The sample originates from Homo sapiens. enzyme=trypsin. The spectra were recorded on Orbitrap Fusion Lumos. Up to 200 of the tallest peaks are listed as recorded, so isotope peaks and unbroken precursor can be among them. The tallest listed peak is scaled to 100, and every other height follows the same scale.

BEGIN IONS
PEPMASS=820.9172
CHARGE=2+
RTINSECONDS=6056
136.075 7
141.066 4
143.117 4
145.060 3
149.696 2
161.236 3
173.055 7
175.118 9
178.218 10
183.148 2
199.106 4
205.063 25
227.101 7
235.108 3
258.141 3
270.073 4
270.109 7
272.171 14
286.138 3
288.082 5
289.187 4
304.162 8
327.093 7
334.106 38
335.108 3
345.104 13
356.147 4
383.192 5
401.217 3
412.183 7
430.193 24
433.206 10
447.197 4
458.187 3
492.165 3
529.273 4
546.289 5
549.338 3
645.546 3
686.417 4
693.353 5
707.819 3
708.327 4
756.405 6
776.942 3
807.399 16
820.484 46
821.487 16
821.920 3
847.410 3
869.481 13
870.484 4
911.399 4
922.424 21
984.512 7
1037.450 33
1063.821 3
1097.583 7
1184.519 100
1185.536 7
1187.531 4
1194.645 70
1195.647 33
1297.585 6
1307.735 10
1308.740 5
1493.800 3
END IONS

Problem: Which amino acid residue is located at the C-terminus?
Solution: R (arginine).

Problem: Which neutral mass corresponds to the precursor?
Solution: From (m/z − 1.00728) × 2 we get 1639.820 Da.

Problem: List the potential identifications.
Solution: M[Oxidation]GELPLDINIQEPR - 0.99

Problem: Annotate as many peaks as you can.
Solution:
mz,ion
141.066,b2-CH4SO
175.118,y1
205.063,b2
270.109,b3-CH4SO
272.171,y2
334.106,b3
335.108,b3 isotope
383.192,b4-CH4SO
401.217,y3
447.197,b4
529.273,y4
756.405,y6
869.481,y7
870.484,y7 isotope
984.512,y8
1097.583,y9
1194.645,y10
1195.647,y10 isotope
1307.735,y11
1308.740,y11 isotope
1493.800,y13
Probably co-isolated: GDDGIFDDNFIEER, charge 2, m/z 821.35; its peaks: b2 173.055, b3 288.082, y2 304.162, b4 345.104, y3 433.206, b5 458.187, y4 546.289, y5 693.353, y6 807.399, y7 922.424, y8 1037.450, y9 1184.519